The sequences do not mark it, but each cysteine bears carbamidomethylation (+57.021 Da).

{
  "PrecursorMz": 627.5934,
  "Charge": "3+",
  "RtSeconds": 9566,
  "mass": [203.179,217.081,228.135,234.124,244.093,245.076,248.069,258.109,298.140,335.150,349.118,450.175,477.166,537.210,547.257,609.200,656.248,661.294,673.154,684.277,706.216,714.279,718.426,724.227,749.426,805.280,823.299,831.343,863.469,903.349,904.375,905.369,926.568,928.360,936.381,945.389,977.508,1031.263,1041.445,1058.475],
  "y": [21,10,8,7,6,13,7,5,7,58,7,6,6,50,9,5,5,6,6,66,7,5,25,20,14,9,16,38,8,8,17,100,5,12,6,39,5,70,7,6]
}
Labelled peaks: 335.150: y2 +CR | 450.175: y3 +D | 537.210: y4 +S | 684.277: y5 +F | 831.343: y6 +F | 945.389: y7 +N | 1058.475: y8 +L | 248.069: b2 +SC | 349.118: b3 +T | 609.200: b5 +ME | 724.227: b6 +D | 823.299: b7 +V | 936.381: b8 +L | 217.081: y3-NH3²⁺ | 928.360: y7-NH3 | 1041.445: y8-NH3 | 706.216: b6-H2O | 805.280: b7-H2O | 228.135: int(LN) | 245.076: int(ED) | 477.166: int(TMED)
Candidate: SCTMEDVLNFFSDCR
Chance of being right: 0.99
Molecular formula: C77H117N21O28S3; Explained intensity: 55%; Cleavages seen: 11 of 14; Taxon: Homo sapiens; Neutral mass: 1879.758 Da

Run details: The sample was prepared from Homo sapiens. The sample: run type: fraction series; material: cell lysate tryptic digest; method: 2D SCX-RP UHPLC-MS/MS, long gradients; fraction: SCX 20 mM salt step. MS/MS fragmentation: HCD.